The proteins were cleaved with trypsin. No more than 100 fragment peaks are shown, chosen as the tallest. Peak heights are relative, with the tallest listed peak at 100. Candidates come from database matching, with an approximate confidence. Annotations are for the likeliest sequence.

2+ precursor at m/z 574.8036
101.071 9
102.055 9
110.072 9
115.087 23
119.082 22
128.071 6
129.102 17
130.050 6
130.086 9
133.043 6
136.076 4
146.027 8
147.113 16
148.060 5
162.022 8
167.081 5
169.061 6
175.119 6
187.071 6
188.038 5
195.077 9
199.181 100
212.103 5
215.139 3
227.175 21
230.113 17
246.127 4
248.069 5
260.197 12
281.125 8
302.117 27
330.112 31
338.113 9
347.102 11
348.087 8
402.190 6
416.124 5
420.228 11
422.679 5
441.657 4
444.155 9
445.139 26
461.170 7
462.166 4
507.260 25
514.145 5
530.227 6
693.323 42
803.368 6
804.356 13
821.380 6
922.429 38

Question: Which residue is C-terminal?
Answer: K (lysine).

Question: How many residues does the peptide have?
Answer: It has 10 residues.

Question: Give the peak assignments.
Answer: y1 = 147.11; y2 = 260.20; y3 = 420.23; y4 = 507.26; y6 = 693.32; y7 = 821.38; y8 = 922.43; b2 = 227.18; y1-H2O = 129.10; y1-NH3 = 130.09; y7-H2O = 803.37; y7-NH3 = 804.36; y7-H2O 2+ = 402.19; a2 = 199.18; internal GE-H2O = 169.06; internal GE = 187.07; internal TQ-H2O = 212.10; internal IT = 215.14; internal TQ = 230.11; internal SC(+57.02) = 248.07; imm Q = 101.07; imm E = 102.06; imm C(cam) = 133.04

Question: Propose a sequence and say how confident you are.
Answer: LITQGESC(+57.02)LK (confident)

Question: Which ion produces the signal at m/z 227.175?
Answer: mz=227.175; ion=b2; description=the first 2 residues (LI), charge 1+